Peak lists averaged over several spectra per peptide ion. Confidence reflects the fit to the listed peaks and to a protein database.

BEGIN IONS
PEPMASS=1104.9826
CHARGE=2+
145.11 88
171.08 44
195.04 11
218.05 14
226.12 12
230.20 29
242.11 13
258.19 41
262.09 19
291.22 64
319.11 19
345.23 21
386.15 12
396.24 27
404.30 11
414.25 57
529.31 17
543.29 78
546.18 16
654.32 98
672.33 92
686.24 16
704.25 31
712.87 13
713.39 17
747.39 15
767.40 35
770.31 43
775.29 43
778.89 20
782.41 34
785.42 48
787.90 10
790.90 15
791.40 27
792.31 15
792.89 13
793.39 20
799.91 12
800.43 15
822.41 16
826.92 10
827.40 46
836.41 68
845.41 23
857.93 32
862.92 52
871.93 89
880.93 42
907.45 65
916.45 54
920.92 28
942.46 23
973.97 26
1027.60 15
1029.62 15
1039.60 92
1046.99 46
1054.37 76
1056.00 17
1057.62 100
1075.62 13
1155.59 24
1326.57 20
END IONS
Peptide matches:
  [iTRAQ4plex]-LSS[Phospho]EEIK[iTRAQ4plex]PAGC[Carbamidomethyl]C[Carbamidomethyl]SAAC[Carbamidomethyl]T (98%)
Formula: C80[13C]6H146N23[15N]2O34PS3
Explained intensity: 43%
Backbone bonds with an ion: 5 of 16
Fragment matches: 145.11 (whole tag); 226.12 (internal-PAG); 230.20 (a1+); 258.19 (b1+); 262.09 (y2-H2O+); 319.11 (internal-C[Carbamidomethyl]SA); 345.23 (b2+); 386.15 (internal-PAGC[Carbamidomethyl]); 414.25 (b3-H3PO4+); 543.29 (b4-H3PO4+); 546.18 (internal-PAGC[Carbamidomethyl]C[Carbamidomethyl]); 672.33 (b5-H3PO4+); 770.31 (b5+); 785.42 (b6-H3PO4+); 845.41 (b13-H3PO4++); 880.93 (b14-H3PO4++); 916.45 (b15-H3PO4++); 920.92 (b14-H2O++); 1054.37 (y10+); 1056.00 (prec-H3PO4++); 1057.62 (b7-H3PO4+); 1155.59 (b7+); 1326.57 (y11+)

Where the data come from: Material from Plasmodium falciparum was analysed. The data were collected using HCD fragmentation.